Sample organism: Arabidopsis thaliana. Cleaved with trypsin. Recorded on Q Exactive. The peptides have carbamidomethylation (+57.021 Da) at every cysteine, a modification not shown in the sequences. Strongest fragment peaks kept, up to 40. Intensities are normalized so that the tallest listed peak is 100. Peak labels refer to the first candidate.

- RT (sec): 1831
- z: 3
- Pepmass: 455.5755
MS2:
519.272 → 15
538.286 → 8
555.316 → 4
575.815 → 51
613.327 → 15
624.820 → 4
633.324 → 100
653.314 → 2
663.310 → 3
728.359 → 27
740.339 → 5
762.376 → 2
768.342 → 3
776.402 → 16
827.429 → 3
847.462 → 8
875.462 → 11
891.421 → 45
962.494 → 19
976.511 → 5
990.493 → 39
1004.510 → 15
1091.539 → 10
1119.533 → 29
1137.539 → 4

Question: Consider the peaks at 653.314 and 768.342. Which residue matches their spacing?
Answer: The observed gap, 115.028, agrees with the residue mass of aspartate (D), 115.027.

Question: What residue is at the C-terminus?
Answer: That is lysine (K).

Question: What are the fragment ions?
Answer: 538.286 is y4; 653.314 is y5; 768.342 is y6; 519.272 is y8(2+); 575.815 is y9(2+); 633.324 is y10(2+); 827.429 is b7; 990.493 is b8; 624.820 is y10-NH3(2+); 962.494 is a8

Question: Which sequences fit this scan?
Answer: {"VDLLRDDYVEK": "99%"}

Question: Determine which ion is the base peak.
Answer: Assignment for m/z 633.324: y10(2+), i.e. the last 10 residues (DLLRDDYVEK), charge 2+.